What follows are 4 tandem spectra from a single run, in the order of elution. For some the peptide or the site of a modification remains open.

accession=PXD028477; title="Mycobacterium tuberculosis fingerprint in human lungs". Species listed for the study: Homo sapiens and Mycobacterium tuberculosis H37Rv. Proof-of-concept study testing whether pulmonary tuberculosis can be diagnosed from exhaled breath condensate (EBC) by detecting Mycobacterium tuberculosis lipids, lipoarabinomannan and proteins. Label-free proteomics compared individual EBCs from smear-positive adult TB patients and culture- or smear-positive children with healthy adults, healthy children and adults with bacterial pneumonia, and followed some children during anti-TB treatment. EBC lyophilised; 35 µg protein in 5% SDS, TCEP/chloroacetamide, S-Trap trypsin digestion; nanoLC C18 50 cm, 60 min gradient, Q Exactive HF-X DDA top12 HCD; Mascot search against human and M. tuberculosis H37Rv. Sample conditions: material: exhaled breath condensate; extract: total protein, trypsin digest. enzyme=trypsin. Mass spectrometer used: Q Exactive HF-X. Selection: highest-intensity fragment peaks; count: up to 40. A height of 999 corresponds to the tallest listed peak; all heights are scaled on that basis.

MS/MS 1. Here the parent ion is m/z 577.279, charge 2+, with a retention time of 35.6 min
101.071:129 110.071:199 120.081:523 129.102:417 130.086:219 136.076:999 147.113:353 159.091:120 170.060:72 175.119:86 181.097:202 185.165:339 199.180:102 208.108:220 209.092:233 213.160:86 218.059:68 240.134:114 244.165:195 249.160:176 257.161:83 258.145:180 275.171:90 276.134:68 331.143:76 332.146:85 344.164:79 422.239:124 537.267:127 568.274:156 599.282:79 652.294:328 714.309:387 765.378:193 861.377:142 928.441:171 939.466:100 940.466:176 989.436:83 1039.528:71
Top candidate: QPYLDDFQK (confident)
Interpreted peaks: imm. Y = 136.076, imm. F = 120.081, y1-18 = 129.102, b6-18 = 714.309, y1 = 147.113, y5 = 652.294, b2-17 = 209.092, b2-18 = 208.108, y1-17 = 130.086, y6 = 765.378, y2-17 = 258.145, y7 = 928.441, p-18^2 = 568.274, b7-18 = 861.377, a1 = 101.071, y4 = 537.267, y3 = 422.239, y2 = 275.171, y2-18 = 257.161, b8-18 = 989.436, b5-18 = 599.282, FQ internal = 276.134

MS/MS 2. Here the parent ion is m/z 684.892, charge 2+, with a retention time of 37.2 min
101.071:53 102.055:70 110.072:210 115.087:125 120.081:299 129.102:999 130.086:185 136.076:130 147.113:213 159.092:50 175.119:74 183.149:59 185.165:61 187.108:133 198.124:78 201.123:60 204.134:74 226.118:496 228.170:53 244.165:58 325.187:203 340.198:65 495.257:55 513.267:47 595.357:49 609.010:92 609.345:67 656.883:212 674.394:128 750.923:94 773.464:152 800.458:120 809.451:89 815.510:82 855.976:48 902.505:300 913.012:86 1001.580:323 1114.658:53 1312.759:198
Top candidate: GPGGVWAAK[Carbamidomethyl]LISR (unlikely)
Interpreted peaks: y8 = 1001.580, y7 = 815.510, y1 = 175.119, imm. W = 159.092

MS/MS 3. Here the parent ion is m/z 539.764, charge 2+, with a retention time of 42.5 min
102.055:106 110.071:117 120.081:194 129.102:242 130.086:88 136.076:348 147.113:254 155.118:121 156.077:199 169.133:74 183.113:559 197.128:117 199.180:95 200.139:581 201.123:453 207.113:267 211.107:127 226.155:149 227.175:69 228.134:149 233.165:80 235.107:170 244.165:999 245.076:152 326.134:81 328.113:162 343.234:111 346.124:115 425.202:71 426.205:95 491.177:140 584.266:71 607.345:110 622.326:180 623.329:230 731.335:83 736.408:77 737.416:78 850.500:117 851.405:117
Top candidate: AYIFIDEAH (likely)
Interpreted peaks: imm. Y = 136.076, a2 = 207.113, y1 = 156.077, imm. F = 120.081, b2 = 235.107, imm. H = 110.071, imm. E = 102.055, y6 = 731.335, y5 = 584.266

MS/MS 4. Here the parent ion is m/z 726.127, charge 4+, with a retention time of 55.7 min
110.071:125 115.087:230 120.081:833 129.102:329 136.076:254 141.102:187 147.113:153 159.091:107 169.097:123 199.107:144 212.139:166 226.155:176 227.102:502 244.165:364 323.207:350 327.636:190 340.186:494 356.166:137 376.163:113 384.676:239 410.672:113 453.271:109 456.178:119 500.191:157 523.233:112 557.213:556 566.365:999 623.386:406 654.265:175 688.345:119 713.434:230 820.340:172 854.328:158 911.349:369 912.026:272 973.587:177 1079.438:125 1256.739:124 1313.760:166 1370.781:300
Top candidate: [Carbamidomethyl]-THTC[Carbamidomethyl]PPC[Carbamidomethyl]PAPELLGGPSVFLFPPKPK (unlikely); TH[Carbamidomethyl]TC[Carbamidomethyl]PPC[Carbamidomethyl]PAPELLGGPSVFLFPPKPK (unlikely)
The doubt is over which residue is modified.
Interpreted peaks (top candidate): y5 = 566.365, imm. F = 120.081, b4 = 557.213, PE internal = 227.102, PEL internal = 340.186, b7 = 911.349, y2 = 244.165, PPK internal = 323.207, y1-18 = 129.102, y13 = 1370.781, y17^2 = 912.026, y6 = 713.434, b5^2 = 327.636, PA-28 internal = 141.102, y8 = 973.587, y2-18 = 226.155, b5 = 654.265, y12 = 1313.760, y1 = 147.113, PE-28 internal = 199.107, imm. H = 110.071, b9 = 1079.438, y11 = 1256.739, PA internal = 169.097, b7^2 = 456.178, b6^2 = 376.163, PPC[Carbamidomethyl]PA internal = 523.233, PELL internal = 453.271